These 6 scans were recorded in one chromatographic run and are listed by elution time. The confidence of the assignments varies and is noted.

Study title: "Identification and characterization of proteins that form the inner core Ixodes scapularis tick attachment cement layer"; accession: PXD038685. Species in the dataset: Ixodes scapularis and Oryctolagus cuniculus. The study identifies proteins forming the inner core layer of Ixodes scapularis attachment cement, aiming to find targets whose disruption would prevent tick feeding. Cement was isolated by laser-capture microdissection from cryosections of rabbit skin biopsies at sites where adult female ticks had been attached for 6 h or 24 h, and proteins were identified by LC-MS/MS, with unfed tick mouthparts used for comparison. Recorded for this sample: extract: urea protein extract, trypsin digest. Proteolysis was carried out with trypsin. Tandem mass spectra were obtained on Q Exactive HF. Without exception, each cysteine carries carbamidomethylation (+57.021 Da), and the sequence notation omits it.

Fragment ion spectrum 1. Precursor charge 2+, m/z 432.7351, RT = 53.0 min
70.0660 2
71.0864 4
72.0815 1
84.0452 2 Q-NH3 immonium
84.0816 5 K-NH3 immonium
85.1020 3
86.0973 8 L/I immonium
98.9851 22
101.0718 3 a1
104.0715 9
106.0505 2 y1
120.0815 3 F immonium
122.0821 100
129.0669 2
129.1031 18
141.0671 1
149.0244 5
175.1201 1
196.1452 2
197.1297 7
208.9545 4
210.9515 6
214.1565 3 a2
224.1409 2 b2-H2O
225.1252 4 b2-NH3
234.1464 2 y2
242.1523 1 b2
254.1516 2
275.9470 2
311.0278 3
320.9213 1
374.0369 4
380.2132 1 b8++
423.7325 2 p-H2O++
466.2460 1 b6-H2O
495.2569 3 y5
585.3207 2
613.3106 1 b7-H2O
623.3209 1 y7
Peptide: QLGAGGFKS (likely)

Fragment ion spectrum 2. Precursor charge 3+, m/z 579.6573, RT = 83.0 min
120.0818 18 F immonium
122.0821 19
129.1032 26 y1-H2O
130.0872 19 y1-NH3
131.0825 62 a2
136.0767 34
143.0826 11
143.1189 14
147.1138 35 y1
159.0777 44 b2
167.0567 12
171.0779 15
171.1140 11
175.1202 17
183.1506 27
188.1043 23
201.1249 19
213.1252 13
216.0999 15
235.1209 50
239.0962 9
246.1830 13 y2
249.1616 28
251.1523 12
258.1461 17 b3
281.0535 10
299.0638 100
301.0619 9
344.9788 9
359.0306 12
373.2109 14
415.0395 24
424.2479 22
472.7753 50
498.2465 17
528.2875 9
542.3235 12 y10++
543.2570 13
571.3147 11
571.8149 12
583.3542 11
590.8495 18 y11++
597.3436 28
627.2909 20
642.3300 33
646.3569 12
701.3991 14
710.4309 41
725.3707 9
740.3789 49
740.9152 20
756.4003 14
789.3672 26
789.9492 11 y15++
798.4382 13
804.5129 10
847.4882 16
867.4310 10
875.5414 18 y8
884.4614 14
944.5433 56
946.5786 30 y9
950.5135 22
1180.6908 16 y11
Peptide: SAVANNPHAAFGLQLVK (near certain)
Calculated monoisotopic mass: 1735.9370 Da; Bond coverage: 8 of 16; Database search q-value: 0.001; Source protein: Putative vitellogenin-2 (A0A4D5RGL4)

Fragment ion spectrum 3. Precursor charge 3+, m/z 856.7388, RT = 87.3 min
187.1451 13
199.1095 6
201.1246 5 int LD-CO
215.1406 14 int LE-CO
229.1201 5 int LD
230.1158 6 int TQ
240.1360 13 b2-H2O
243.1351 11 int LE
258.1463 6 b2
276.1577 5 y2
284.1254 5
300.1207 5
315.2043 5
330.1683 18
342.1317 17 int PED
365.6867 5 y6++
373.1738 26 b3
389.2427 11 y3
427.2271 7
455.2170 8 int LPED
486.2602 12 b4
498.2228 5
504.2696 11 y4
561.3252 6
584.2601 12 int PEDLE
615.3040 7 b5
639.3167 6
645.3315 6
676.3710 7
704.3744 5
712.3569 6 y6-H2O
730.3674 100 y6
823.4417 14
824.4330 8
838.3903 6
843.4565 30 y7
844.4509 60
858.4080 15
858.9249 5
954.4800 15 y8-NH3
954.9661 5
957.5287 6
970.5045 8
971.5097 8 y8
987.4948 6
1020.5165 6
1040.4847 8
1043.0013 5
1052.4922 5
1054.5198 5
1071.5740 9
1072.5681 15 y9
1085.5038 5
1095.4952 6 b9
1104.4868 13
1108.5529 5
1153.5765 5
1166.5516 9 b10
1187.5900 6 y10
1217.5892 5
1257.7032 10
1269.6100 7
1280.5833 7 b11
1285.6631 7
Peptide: (+43.01)-TLDLEEVHDANTDTQLPEDLEK (toss-up); or (+43.01)-TLDLEEVHDANTDTQLPEDIEK (toss-up)
Mass alone cannot separate the I and L versions.

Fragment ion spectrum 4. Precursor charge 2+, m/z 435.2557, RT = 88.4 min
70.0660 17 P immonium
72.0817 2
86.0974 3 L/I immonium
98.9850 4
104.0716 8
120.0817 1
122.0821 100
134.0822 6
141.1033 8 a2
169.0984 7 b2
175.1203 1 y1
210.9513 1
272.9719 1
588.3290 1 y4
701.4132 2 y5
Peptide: PALNLWR (likely)

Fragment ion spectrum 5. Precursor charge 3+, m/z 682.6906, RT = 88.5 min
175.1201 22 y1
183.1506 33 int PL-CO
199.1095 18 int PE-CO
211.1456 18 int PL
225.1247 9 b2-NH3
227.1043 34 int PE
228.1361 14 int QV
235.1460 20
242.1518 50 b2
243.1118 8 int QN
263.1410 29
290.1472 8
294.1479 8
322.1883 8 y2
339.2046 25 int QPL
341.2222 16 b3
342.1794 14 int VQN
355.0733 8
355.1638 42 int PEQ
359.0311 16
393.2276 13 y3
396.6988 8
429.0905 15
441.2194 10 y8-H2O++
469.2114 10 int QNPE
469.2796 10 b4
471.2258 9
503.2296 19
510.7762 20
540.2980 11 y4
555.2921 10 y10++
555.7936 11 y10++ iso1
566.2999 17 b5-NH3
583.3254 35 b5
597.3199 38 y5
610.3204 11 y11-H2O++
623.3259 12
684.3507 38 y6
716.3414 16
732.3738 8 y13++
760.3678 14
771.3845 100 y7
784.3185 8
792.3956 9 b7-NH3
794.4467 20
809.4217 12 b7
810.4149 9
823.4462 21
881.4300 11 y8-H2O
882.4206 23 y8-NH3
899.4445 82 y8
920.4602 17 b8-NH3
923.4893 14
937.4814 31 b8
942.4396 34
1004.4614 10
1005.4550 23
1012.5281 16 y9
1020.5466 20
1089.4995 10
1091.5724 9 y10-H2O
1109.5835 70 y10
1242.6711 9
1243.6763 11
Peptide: LQVQNPEQPLQSSGFAFR (likely)

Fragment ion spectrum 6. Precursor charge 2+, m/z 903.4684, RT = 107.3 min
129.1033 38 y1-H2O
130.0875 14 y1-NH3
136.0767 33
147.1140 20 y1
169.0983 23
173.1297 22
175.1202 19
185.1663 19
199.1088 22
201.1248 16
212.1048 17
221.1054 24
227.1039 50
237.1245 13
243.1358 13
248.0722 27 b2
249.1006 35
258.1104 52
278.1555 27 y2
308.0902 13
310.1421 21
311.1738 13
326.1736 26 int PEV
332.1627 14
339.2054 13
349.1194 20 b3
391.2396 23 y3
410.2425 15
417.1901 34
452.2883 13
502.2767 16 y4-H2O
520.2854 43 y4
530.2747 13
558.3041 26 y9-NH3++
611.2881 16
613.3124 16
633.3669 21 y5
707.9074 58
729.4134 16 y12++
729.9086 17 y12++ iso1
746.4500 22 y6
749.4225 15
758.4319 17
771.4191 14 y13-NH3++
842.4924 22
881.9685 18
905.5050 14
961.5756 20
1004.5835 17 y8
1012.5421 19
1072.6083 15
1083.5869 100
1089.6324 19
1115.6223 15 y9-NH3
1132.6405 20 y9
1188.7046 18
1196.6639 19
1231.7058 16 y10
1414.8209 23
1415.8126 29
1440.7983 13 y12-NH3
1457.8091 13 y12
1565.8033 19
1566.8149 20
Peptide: SCTPEVQSK(+43.01)LLELMK (very likely)
Calculated monoisotopic mass: 1804.9063 Da; Bond coverage: 11 of 14; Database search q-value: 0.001; Source protein: Vitellogenin domain-containing protein (IscW_ISCW004526, B7PH02)